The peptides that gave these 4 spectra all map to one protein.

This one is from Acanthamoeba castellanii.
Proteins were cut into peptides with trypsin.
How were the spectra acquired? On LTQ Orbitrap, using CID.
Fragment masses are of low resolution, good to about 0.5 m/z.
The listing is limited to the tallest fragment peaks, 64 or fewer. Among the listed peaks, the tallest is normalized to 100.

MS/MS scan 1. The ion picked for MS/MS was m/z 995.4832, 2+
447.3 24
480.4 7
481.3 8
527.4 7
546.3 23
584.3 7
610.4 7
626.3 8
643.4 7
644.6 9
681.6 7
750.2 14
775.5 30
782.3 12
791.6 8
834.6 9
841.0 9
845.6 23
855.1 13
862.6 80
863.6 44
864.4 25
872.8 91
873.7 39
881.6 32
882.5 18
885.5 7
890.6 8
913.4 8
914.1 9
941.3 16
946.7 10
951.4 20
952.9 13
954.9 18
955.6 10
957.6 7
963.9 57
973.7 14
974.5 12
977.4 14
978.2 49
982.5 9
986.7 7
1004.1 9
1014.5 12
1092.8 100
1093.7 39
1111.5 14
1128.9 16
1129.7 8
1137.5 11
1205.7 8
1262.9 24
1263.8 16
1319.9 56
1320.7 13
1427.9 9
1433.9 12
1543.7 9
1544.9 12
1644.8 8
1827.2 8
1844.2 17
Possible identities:
- VFYM(ox)NGGLTESTQVTQAK (confident)
Identified fragments: y4 (447.3), y5 (546.3), a5 (643.4), y7 (775.5), y8-NH3 (845.6), y8 (862.6), y8 M+1 (863.6), y16^2 (872.8), b8-NH3 (881.6), b8-NH3 M+1 (882.5), y9-H2O (973.7), b9-NH3 (982.5), parent-H2O^2 (986.7), y10 (1092.8), y10 M+1 (1093.7), b10-NH3 (1111.5), b10 (1128.9), b10 M+1 (1129.7), y11 (1205.7), y12 (1262.9), y12 M+1 (1263.8), y13 (1319.9), y13 M+1 (1320.7), b13-NH3 (1427.9), y14 (1433.9), b14 (1543.7), b15 (1644.8), b17-NH3 (1827.2), b17 (1844.2)

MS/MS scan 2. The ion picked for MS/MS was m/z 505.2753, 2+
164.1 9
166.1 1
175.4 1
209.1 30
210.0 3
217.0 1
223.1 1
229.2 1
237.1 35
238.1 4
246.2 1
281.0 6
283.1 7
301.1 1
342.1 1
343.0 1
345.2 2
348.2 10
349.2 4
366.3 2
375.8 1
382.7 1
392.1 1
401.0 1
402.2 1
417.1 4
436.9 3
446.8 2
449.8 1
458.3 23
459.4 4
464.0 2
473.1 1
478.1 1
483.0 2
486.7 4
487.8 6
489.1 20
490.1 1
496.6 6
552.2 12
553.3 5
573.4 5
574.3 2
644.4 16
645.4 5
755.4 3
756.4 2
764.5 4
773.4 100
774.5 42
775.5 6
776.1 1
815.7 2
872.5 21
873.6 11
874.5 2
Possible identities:
- HVEADLVAR (confident)
Identified fragments: a2 (209.1), b2 (237.1), b3-H2O (348.2), y8^2 (436.9), y4 (458.3), y4 M+1 (459.4), b5 (552.2), b5 M+1 (553.3), y5 (573.4), y5 M+1 (574.3), y6 (644.4), y6 M+1 (645.4), y7-H2O (755.4), b7 (764.5), y7 (773.4), y7 M+1 (774.5), y8 (872.5), y8 M+1 (873.6)

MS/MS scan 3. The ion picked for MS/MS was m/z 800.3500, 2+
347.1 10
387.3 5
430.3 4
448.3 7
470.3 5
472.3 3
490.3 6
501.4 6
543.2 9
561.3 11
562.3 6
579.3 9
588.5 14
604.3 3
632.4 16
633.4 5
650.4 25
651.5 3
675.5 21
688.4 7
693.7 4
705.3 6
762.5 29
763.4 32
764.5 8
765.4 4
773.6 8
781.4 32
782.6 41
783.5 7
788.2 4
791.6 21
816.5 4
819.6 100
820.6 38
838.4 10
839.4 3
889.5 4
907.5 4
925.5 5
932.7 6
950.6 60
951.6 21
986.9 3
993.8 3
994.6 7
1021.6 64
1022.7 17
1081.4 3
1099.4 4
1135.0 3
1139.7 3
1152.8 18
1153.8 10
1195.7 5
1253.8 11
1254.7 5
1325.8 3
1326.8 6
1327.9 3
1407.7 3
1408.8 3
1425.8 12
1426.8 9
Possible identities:
- C(cam)DATMAMGSSSNLVR (confident)
Identified fragments: b3 (347.1), y3 (387.3), b4-H2O (430.3), b4 (448.3), y4 (501.4), b5-H2O (561.3), b5 (579.3), y5 (588.5), b6-H2O (632.4), b6-H2O M+1 (633.4), b6 (650.4), b6 M+1 (651.5), y6 (675.5), y7 (762.5), b7-H2O (763.4), b7-H2O M+1 (764.5), b7 (781.4), parent-H2O^2 (791.6), y8 (819.6), y8 M+1 (820.6), b8 (838.4), b8 M+1 (839.4), b9-H2O (907.5), b9 (925.5), y9-H2O (932.7), y9 (950.6), y9 M+1 (951.6), b10-H2O (994.6), y10 (1021.6), y10 M+1 (1022.7), b11 (1099.4), y11 (1152.8), y11 M+1 (1153.8), y12 (1253.8), y12 M+1 (1254.7), b13 (1326.8), b13 M+1 (1327.9), b14-H2O (1407.7), b14-NH3 (1408.8), b14 (1425.8), b14 M+1 (1426.8)

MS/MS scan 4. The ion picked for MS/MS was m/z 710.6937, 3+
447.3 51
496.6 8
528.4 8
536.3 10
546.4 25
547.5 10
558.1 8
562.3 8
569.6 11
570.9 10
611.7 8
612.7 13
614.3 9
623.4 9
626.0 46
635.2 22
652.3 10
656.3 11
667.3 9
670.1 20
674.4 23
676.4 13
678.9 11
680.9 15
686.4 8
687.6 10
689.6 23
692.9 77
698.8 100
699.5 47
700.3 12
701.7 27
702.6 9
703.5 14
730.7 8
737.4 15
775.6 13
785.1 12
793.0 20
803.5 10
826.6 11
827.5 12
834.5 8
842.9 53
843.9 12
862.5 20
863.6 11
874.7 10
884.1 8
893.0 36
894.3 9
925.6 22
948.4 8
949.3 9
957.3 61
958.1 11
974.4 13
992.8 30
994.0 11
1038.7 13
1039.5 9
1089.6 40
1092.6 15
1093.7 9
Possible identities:
- RVFYMNGGLTESTQVTQAK (confident)
Identified fragments: y4 (447.3), y9^2 (496.6), y5 (546.4), y5 M+1 (547.5), b11-H2O^2 (626.0), b11^2 (635.2), y6 (674.4), y7 (775.6), b14^2 (793.0), b15^2 (842.9), y8 (862.5), y8 M+1 (863.6), b16-H2O^2 (884.1), b16^2 (893.0), b8 (925.6), b17^2 (957.3), b18^2 (992.8), b9 (1038.7), b9 M+1 (1039.5), y10 (1092.6), y10 M+1 (1093.7)

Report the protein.
Kelch repeat-containing protein (ACA1_233440, L8H3E5).

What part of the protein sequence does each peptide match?
RVFYMNGGLTESTQVTQAK (293-311), VFYMNGGLTESTQVTQAK (294-311), CDATMAMGSSSNLVR (339-353), HVEADLVAR (397-405).

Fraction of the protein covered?
The peptides include 43 of the 650 residues of the protein (7%).